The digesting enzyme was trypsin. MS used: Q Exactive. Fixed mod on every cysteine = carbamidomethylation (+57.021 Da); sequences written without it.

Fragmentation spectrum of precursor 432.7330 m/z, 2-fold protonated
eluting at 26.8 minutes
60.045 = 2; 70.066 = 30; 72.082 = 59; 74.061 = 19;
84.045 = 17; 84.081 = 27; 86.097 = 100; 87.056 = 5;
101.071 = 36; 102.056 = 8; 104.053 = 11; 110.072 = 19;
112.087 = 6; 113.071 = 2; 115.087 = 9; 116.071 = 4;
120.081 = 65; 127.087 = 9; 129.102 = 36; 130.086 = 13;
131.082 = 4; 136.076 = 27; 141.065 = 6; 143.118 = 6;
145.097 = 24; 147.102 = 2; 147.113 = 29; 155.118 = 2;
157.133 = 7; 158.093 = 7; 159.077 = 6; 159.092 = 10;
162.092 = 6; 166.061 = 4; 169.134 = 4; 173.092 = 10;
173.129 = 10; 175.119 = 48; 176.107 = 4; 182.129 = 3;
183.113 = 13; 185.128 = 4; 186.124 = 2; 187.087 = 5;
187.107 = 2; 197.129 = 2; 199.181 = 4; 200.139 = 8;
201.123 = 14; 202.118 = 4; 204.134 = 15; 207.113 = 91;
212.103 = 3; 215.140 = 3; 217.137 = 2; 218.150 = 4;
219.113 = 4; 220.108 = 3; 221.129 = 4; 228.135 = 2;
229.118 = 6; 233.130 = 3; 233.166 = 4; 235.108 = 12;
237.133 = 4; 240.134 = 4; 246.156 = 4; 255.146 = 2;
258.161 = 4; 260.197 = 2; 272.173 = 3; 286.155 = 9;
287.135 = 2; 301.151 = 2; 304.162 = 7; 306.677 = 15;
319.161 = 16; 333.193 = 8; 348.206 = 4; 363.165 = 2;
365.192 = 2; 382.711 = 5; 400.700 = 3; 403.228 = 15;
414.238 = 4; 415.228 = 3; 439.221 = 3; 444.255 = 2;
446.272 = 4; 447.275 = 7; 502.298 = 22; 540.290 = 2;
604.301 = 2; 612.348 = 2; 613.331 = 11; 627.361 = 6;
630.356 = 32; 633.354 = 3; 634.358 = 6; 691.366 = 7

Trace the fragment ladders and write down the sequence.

Charge 2+ and m/z 432.7330 put the neutral mass of the precursor at 863.451 Da.

y fragments, read from the C-terminus, starting with one water and one proton (19.018):
y1 175.119: +156.101 = R
y2 304.162: +129.043 = E
y3 403.228: +99.066 = V
y4 502.298: +99.070 = V
y5 630.356: +128.058 = Q
MH+ - last y ion: 234.10 = a gap that could be A + Y, or F + S, or H + P

Reading from the N-terminal end, the b series starts at a proton (1.007):
b2 235.108: +234.101 = a gap that could be A + Y, or F + S, or H + P
b3 363.165: +128.057 = Q

So far the sequence reads {234.101}QVVER, with masses in place of the unread parts.

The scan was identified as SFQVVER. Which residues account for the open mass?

234.101 Da is SF, whose residues add up to 234.100.
Whole peptide: calculated 863.450 Da, measured 863.451.

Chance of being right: 99%
What each peak is:
175.119,y1 +R
304.162,y2 +E
403.228,y3 +V
502.298,y4 +V
630.356,y5 +Q
235.108,b2 +SF
363.165,b3 +Q
158.093,y1-NH3
287.135,y2-NH3
612.348,y5-H2O
613.331,y5-NH3
306.677,y5-H2O(2+)
60.045,a1
207.113,a2
72.082,V immonium
84.045,E-H2O immonium
101.071,Q immonium
102.056,E immonium
112.087,R-NH3 immonium
120.081,F immonium